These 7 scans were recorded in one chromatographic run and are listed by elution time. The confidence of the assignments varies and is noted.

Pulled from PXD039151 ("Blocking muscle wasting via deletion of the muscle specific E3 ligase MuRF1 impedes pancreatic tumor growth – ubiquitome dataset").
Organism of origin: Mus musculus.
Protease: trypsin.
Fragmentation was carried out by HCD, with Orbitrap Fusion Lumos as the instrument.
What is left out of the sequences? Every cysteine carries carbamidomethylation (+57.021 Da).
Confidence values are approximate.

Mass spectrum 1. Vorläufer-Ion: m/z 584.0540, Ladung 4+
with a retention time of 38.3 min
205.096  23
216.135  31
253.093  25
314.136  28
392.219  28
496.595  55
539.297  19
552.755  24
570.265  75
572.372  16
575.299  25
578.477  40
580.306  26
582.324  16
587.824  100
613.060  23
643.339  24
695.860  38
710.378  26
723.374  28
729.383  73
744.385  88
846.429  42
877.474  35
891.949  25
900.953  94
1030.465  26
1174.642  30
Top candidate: FGLSKPSEPSEPTVTKEDKTR 90%
Modifications: none
Calculated mass: 2332.1911 Da
Precursor mass error: -1.8 ppm
Bond coverage: 8 of 20
Protein match: Titin (Ttn, A2ASS6)
Position in protein: 32989-33009
Observed mass: 2332.187 Da
Ion assignments: 205.096 [b2], 216.135 [internal-SK], 314.136 [internal-PSE], 392.219 [y10^3+], 496.595 [y13^3+], 539.297 [y9^2+], 587.824 [y10^2+], 643.339 [y11-H2O^2+], 695.860 [y12^2+], 710.378 [y19^3+], 729.383 [y20^3+], 744.385 [y13^2+], 846.429 [b8], 877.474 [y7], 891.949 [y16-H2O^2+], 900.953 [y16^2+], 1174.642 [y10]

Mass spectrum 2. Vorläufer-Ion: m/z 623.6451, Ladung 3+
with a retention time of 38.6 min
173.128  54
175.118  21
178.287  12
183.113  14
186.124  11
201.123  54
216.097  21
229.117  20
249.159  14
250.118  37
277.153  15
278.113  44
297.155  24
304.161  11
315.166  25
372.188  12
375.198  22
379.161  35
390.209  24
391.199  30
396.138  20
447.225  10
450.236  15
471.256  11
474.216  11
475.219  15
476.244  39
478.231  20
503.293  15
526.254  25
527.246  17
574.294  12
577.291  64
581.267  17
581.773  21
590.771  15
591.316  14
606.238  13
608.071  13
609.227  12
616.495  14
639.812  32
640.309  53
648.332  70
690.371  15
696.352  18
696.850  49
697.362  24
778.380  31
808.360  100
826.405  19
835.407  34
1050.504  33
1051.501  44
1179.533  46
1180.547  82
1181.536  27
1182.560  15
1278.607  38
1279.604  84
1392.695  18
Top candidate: VTNYIVEK[+114.0429]CATTAER 99%
Modifications: a diglycine remnant of ubiquitin on K8
Calculated mass: 1867.9098 Da
Precursor mass error: +2.0 ppm
Bond coverage: 13 of 14
Protein match: Titin (Ttn, A2ASS6)
Position in protein: 32942-32956
Observed mass: 1867.913 Da
Ion assignments: 173.128 [a2], 175.118 [y1], 183.113 [b2-H2O], 201.123 [b2], 216.097 [internal-TN], 229.117 [internal-VE], 249.159 [internal-YI-CO], 250.118 [internal-NY-CO], 277.153 [internal-YI], 278.113 [internal-NY], 297.155 [b3-H2O], 304.161 [y2], 315.166 [b3], 372.188 [internal-EK[+114.0429]], 375.198 [y3], 379.161 [internal-TNY], 391.199 [internal-NYI], 450.236 [a4], 471.256 [internal-VEK[+114.0429]], 476.244 [y4], 478.231 [b4], 574.294 [b5-NH3], 577.291 [y5], 581.267 [y9-H2O^2+], 581.773 [y9-H2O^2+ iso1], 591.316 [b5], 639.812 [y10^2+], 648.332 [y6], 690.371 [b6], 696.352 [y11^2+], 808.360 [y7], 1050.504 [y8], 1179.533 [y9], 1278.607 [y10]

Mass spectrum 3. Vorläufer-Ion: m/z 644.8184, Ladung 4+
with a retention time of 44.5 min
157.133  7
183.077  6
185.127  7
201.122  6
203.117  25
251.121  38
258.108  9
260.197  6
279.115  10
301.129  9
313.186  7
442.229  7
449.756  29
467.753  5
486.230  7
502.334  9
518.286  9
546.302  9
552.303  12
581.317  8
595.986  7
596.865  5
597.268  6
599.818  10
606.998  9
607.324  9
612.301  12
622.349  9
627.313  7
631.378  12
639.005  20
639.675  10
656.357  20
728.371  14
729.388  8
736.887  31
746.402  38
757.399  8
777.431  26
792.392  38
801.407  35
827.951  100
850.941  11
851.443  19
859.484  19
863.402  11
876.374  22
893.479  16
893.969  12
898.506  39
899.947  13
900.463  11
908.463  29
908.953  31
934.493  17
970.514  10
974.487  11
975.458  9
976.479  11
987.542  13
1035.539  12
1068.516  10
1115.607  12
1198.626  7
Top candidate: LAQESTMDVENDKQQLDEK[+114.0429]LK 98%
Modifications: a diglycine remnant of ubiquitin on K19
Calculated mass: 2575.2436 Da
Precursor mass error: +0.4 ppm
Bond coverage: 15 of 20
Protein match: Myosin-1 (Myh1, Q5SX40)
Position in protein: 1068-1088
Observed mass: 2575.244 Da
Ion assignments: 157.133 [a2], 185.127 [b2], 260.197 [y2], 313.186 [b3], 442.229 [b4], 486.230 [internal-NDKQ], 502.334 [y3], 612.301 [b6-H2O], 622.349 [y9^2+], 631.378 [y4], 728.371 [y11-NH3^2+], 736.887 [y11^2+], 746.402 [y5], 801.407 [y12^2+], 850.941 [y13^2+], 851.443 [y13^2+ iso1], 859.484 [y6], 876.374 [b8], 899.947 [y14-NH3^2+], 908.463 [y14^2+], 970.514 [y7-NH3], 987.542 [y7], 1115.607 [y8]

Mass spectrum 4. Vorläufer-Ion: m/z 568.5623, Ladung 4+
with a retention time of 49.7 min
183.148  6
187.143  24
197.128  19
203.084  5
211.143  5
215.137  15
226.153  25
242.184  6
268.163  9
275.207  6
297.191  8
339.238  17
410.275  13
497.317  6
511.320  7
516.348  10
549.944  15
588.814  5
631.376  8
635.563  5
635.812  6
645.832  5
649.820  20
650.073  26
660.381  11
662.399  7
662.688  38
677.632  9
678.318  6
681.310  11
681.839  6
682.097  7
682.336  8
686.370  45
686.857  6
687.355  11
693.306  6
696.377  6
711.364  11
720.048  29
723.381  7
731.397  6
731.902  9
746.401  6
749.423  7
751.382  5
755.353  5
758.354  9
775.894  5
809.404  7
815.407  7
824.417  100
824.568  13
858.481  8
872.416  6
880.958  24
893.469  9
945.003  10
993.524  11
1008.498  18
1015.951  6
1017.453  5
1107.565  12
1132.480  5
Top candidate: LTAPKIPEGEKVDFDDIQKK 99%
Modifications: none
Calculated mass: 2270.2158 Da
Precursor mass error: +1.9 ppm
Bond coverage: 15 of 19
Protein match: Troponin T, fast skeletal muscle (Tnnt3, Q9QZ47)
Position in protein: 57-76
Observed mass: 2270.220 Da
Ion assignments: 183.148 [internal-IP-CO], 187.143 [a2], 197.128 [b2-H2O], 211.143 [internal-IP], 215.137 [b2], 226.153 [internal-PK], 242.184 [internal-KI], 268.163 [b3-H2O], 275.207 [y2], 297.191 [internal-APK], 339.238 [internal-PKI], 410.275 [internal-APKI], 511.320 [b5], 516.348 [y4], 549.944 [y14^3+], 631.376 [y5], 662.688 [y17^3+], 686.370 [y18^3+], 711.364 [y12^2+], 720.048 [y19^3+], 746.401 [y6], 775.894 [y13^2+], 815.407 [y14-H2O^2+], 824.417 [y14^2+], 880.958 [y15^2+], 893.469 [y7], 945.003 [y16^2+], 993.524 [y17^2+], 1008.498 [y8], 1107.565 [y9]

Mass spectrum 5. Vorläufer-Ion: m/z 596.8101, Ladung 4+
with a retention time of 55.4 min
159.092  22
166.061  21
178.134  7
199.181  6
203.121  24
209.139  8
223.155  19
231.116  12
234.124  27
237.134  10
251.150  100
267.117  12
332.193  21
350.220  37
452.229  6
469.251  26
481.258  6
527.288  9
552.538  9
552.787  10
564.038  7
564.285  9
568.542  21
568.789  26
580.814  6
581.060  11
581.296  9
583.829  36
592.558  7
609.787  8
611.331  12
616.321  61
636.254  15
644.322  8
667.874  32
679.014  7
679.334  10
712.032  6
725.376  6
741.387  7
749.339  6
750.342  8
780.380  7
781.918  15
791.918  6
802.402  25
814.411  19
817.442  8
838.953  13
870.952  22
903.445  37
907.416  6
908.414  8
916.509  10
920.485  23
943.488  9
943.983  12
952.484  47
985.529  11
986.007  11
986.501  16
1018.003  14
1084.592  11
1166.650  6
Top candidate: LHVMYIGRPVPAM[+15.9949]TWFHGQK 99%
Modifications: oxidation on M13
Calculated mass: 2383.2082 Da
Precursor mass error: +1.3 ppm
Bond coverage: 13 of 19
Protein match: Titin (Ttn, A2ASS6)
Position in protein: 32437-32456
Observed mass: 2383.211 Da
Ion assignments: 159.092 [immonium W], 203.121 [internal-VM-CO], 209.139 [internal-HV-CO], 223.155 [a2], 231.116 [internal-VM], 237.134 [internal-HV], 251.150 [b2], 332.193 [y3], 350.220 [b3], 452.229 [y7^2+], 469.251 [y4], 481.258 [b4], 568.542 [y19^4+], 568.789 [y19^4+ iso1], 580.814 [prec-CH4SO^4+], 581.060 [prec-CH4SO^4+ iso1], 583.829 [b10^2+], 592.558 [prec-NH3^4+], 609.787 [y10^2+], 616.321 [y5], 644.322 [b5], 667.874 [b12^2+], 679.014 [y17^3+], 712.032 [y18^3+], 741.387 [b13^2+], 791.918 [b14^2+], 802.402 [y6], 814.411 [y14^2+], 838.953 [y15-CH4SO^2+], 870.952 [y15^2+], 903.445 [y7], 920.485 [y16-CH4SO^2+], 943.488 [y16-H2O^2+], 943.983 [y16-NH3^2+], 952.484 [y16^2+], 986.007 [y17-CH4SO^2+], 986.501 [y17-CH4SO^2+ iso1], 1018.003 [y17^2+], 1166.650 [b10]

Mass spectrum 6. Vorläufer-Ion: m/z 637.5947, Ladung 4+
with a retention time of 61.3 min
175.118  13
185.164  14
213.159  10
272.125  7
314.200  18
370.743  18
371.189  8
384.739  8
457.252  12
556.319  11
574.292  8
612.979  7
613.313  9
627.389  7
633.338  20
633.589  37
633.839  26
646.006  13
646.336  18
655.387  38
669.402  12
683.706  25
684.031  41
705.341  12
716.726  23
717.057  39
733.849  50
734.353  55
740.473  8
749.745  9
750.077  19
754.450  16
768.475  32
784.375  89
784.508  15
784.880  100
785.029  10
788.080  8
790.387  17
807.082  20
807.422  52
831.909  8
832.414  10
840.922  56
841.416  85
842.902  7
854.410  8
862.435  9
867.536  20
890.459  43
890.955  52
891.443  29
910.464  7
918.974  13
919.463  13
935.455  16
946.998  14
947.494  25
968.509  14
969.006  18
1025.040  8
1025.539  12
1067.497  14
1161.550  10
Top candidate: DGRKVVVLMDLEVM[+15.9949]KSAEDVGLK 35%; DGRKVVVLM[+15.9949]DLEVMKSAEDVGLK 25%
Observed mass: 2546.350 Da
Ion assignments for the first candidate: 457.252 [b4], 556.319 [b5], 627.389 [a6], 633.338 [prec-NH3^4+], 633.589 [prec-NH3^4+ iso1], 633.839 [prec-NH3^4+ iso2], 655.387 [b6], 754.450 [b7], 831.909 [y15-H2O^2+], 832.414 [y15-NH3^2+], 840.922 [y15^2+], 867.536 [b8], 946.998 [y17^2+], 947.494 [y17^2+ iso1]

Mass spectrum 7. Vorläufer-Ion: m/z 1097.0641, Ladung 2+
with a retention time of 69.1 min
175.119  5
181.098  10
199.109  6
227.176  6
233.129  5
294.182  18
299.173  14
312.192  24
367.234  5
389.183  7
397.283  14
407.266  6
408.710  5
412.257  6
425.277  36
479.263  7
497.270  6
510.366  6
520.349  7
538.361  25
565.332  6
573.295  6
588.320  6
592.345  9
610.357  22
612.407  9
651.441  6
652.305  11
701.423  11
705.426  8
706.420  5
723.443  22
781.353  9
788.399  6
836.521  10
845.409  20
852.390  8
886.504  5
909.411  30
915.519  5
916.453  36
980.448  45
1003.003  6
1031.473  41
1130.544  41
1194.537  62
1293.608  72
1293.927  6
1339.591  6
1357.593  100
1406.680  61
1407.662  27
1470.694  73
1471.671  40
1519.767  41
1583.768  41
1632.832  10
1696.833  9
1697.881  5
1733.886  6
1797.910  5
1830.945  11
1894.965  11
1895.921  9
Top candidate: IGQPTLLLYVDAGAETM[+15.9949]TQR 99%
Modifications: oxidation on M17
Calculated mass: 2192.1147 Da
Precursor mass error: -0.5 ppm
Bond coverage: 13 of 19
Protein match: Adenylate kinase isoenzyme 1 (Ak1, Q9R0Y5)
Position in protein: 109-128
Observed mass: 2192.114 Da
Ion assignments: 175.119 [y1], 181.098 [internal-PT-H2O], 199.109 [internal-PT], 227.176 [internal-LL], 294.182 [internal-PTL-H2O], 299.173 [b3], 312.192 [internal-PTL], 425.277 [internal-PTLL], 479.263 [b5-H2O], 497.270 [b5], 538.361 [internal-PTLLL], 592.345 [b6-H2O], 610.357 [b6], 652.305 [y5], 701.423 [internal-PTLLLY], 705.426 [b7-H2O], 706.420 [b7-NH3], 723.443 [b7], 781.353 [y6], 836.521 [b8], 845.409 [y8-CH4SO], 852.390 [y7], 909.411 [y8], 916.453 [y9-CH4SO], 980.448 [y9], 1003.003 [y18-H2O^2+], 1031.473 [y10-CH4SO], 1130.544 [y11-CH4SO], 1194.537 [y11], 1293.608 [y12-CH4SO], 1339.591 [y12-H2O], 1357.593 [y12], 1470.694 [y13], 1519.767 [y14-CH4SO], 1583.768 [y14], 1696.833 [y15], 1797.910 [y16], 1894.965 [y17]